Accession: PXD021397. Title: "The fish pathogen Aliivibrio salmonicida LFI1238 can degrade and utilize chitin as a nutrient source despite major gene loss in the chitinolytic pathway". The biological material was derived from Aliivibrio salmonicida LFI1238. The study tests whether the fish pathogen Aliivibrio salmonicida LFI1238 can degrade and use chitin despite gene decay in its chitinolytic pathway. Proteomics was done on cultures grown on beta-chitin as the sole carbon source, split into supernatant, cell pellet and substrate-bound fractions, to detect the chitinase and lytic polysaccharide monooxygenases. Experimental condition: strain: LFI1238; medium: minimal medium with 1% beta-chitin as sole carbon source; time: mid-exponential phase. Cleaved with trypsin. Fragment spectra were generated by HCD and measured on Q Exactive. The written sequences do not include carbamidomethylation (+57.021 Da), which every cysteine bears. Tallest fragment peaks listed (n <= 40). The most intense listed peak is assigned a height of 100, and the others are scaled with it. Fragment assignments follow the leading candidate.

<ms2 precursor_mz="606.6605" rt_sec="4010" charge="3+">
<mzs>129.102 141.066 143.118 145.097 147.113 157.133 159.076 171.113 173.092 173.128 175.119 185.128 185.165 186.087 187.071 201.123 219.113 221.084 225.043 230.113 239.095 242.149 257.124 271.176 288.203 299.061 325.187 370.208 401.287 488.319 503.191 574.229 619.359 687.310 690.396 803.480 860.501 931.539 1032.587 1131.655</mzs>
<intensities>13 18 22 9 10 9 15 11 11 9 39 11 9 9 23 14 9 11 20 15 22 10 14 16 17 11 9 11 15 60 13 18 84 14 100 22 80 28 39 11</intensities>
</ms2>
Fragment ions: 143.118 internal GL-CO, 145.097 internal TA-CO, 157.133 internal AL-CO, 159.076 a2, 171.113 internal GL, 173.092 internal TA, 173.128 internal VT-CO, 175.119 y1, 185.128 internal AL, 186.087 internal GGA, 187.071 b2, 201.123 internal VT, 230.113 internal TAG, 242.149 internal AGL, 257.124 internal GGAA, 271.176 y2-NH3, 288.203 y2, 401.287 y3, 488.319 y4, 503.191 b6, 574.229 b7, 619.359 y5, 687.310 b8, 690.396 y6, 803.480 y7, 860.501 y8, 931.539 y9, 1032.587 y10, 1131.655 y11
Putative IDs:
* ADMGGAALVTAGLAMSILR (0.99)
Formula: C77H136N22O24S2
Calculated mass: 1816.9539 Da
Intensity explained: 84%
Protein: Peptidase B (Aminopeptidase B) (pepB, B6EGY2)
Residues: 218-236
Organism: Aliivibrio salmonicida
Measured neutral mass: 1816.960 Da